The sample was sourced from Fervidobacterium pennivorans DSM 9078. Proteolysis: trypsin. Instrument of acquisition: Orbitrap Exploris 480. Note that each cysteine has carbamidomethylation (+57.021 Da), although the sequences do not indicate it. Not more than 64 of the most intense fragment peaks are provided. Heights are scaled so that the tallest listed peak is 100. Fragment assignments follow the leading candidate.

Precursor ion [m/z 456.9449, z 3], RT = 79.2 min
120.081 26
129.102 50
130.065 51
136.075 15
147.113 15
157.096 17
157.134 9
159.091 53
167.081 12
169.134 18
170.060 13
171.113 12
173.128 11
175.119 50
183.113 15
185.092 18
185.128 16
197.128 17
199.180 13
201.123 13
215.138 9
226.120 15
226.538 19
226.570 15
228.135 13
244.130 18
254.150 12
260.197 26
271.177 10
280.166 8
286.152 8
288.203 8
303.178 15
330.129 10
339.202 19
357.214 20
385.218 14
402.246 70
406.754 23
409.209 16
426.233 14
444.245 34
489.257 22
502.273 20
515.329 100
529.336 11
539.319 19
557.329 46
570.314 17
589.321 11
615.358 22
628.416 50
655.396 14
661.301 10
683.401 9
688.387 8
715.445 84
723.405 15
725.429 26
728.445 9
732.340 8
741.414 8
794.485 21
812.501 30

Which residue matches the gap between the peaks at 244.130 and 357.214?
A difference of 113.084 is observed; it matches leucine or isoleucine (L/I), residue mass 113.084.

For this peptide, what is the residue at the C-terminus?
The residue is arginine (R).

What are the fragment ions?
| m/z | ion |
|---|---|
| 175.119 | y1 |
| 288.203 | y2 |
| 402.246 | y3 |
| 515.329 | y4 |
| 628.416 | y5 |
| 715.445 | y6 |
| 812.501 | y7 |
| 406.754 | y7 2+ |
| 244.130 | b2 |
| 357.214 | b3 |
| 444.245 | b4 |
| 557.329 | b5 |
| 741.414 | b7 |
| 271.177 | y2-NH3 |
| 385.218 | y3-NH3 |
| 794.485 | y7-H2O |
| 226.120 | b2-H2O |
| 339.202 | b3-H2O |
| 426.233 | b4-H2O |
| 539.319 | b5-H2O |
| 723.405 | b7-H2O |
| 529.336 | a5 |
| 157.096 | int PS-CO |
| 167.081 | int PS-H2O |
| 173.128 | int IS-CO |
| 183.113 | int IS-H2O |
| 185.092 | int PS |
| 201.123 | int IS |
| 228.135 | int IN |

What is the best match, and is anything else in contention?
1. DKISIPSLINLR: 99%